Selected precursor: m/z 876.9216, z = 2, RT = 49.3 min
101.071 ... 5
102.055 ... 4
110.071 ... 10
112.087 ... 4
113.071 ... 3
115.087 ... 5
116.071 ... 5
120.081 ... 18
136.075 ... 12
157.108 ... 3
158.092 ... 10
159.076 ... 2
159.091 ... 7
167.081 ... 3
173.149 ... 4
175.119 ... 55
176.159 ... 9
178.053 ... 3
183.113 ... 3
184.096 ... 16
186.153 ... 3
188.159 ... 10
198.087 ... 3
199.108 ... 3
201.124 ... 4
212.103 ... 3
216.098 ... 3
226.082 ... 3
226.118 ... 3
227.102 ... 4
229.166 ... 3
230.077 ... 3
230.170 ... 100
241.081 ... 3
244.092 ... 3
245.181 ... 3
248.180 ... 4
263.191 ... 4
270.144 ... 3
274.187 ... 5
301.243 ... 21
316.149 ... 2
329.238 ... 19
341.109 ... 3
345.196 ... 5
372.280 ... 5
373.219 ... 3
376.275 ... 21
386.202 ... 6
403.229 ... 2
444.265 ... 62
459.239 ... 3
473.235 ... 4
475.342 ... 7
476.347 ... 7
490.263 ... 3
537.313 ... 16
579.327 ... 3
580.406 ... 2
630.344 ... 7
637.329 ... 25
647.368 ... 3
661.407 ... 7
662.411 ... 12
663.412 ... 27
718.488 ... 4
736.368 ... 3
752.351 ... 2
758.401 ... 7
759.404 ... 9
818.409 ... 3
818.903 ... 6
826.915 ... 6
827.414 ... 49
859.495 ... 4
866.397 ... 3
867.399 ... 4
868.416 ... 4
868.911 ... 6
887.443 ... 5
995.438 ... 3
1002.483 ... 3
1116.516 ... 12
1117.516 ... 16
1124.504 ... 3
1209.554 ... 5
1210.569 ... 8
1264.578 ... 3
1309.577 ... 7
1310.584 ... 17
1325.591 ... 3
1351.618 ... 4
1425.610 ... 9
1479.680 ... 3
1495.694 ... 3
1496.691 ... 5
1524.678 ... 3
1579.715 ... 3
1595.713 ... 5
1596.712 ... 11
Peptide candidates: {"(tmt)-VDWQENDFSK(succ)R": "probable, 90%"}
Modifications: a TMT 6/10/11-plex tag on the N-terminus and succinylation on K10
Elemental formula: C74[13C]4H114N19[15N]O26
Monoisotopic mass: 1751.8318 Da
Bond coverage: 10 of 10
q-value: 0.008
Species: Mus musculus
Precursor neutral mass: 1751.829 Da
Order not shown by the fragments: none
Annotation: 101.071 = immonium Q, 102.055 = immonium E, 112.087 = immonium R-NH3, 120.081 = immonium F, 157.108 = y1-H2O+, 158.092 = y1-NH3+, 159.091 = immonium W, 175.119 = y1+, 230.170 = intact tag, 301.243 = a1+, 329.238 = b1+, 386.202 = y2-NH3+, 403.229 = y2+, 444.265 = b2+, 473.235 = y3-NH3+, 490.263 = y3+, 630.344 = b3+, 637.329 = y4+, 752.351 = y5+, 758.401 = b4+, 866.397 = y6+, 868.416 = precursor-NH3++, 868.911 = precursor-NH3++ 13C, 887.443 = b5+, 995.438 = y7+, 1116.516 = b7+, 1117.516 = b7+ 13C, 1309.577 = y9+

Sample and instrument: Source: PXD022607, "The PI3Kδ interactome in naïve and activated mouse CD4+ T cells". Organism(s): Mus musculus. The peptides come from proteins digested with trypsin. Precursors were fragmented using HCD; instrument: Q Exactive Plus.